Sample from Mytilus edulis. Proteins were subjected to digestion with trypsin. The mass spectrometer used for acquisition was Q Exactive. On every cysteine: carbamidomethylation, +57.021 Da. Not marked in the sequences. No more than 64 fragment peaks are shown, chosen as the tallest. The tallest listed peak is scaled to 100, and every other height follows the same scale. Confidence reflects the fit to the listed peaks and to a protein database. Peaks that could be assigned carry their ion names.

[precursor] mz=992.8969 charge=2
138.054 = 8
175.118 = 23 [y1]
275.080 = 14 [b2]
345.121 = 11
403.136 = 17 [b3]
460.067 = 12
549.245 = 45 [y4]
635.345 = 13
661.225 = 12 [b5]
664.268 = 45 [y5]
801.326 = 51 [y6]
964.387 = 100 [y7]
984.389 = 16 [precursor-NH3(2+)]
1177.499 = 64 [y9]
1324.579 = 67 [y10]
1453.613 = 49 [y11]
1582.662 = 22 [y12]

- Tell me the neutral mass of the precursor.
  Neutral mass: 1983.779 Da; formula: (m/z − 1.00728) × 2.

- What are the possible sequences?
  NCQEEFNVYHDCVDR (confidence 99%)